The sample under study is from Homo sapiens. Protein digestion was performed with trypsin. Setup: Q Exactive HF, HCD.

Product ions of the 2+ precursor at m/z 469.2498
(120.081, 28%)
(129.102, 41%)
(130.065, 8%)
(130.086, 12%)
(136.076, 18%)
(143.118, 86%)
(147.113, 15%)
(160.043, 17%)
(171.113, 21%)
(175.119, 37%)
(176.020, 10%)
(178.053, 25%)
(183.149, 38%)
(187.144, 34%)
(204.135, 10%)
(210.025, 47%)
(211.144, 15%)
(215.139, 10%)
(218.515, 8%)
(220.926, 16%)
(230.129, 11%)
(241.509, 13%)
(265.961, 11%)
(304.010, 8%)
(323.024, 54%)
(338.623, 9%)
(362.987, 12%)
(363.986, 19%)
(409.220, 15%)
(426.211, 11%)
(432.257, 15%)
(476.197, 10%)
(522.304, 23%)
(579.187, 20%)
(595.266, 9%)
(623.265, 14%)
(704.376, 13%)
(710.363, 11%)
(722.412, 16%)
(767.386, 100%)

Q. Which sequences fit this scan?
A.
1. GLGGMLFSR: firm, 99%

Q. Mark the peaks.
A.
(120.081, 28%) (F immonium)
(129.102, 41%) (?)
(130.065, 8%) (?)
(130.086, 12%) (?)
(136.076, 18%) (?)
(143.118, 86%) (a2)
(147.113, 15%) (?)
(160.043, 17%) (?)
(171.113, 21%) (b2)
(175.119, 37%) (y1)
(176.020, 10%) (?)
(178.053, 25%) (?)
(183.149, 38%) (?)
(187.144, 34%) (?)
(204.135, 10%) (?)
(210.025, 47%) (?)
(211.144, 15%) (?)
(215.139, 10%) (?)
(218.515, 8%) (?)
(220.926, 16%) (?)
(230.129, 11%) (?)
(241.509, 13%) (?)
(265.961, 11%) (?)
(304.010, 8%) (?)
(323.024, 54%) (?)
(338.623, 9%) (?)
(362.987, 12%) (?)
(363.986, 19%) (?)
(409.220, 15%) (y3)
(426.211, 11%) (?)
(432.257, 15%) (?)
(476.197, 10%) (?)
(522.304, 23%) (y4)
(579.187, 20%) (?)
(595.266, 9%) (?)
(623.265, 14%) (?)
(704.376, 13%) (?)
(710.363, 11%) (y6)
(722.412, 16%) (?)
(767.386, 100%) (y7)

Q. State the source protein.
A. Phospholipase DDHD1 (DDHD1, Q8NEL9), residues 756 to 764.

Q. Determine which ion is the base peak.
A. m/z 767.386 is labelled y7, which refers to the last 7 residues (GGMLFSR), charge 1+.

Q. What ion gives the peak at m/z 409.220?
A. Peak m/z 409.220 -> y3: the last 3 residues (FSR), charge 1+.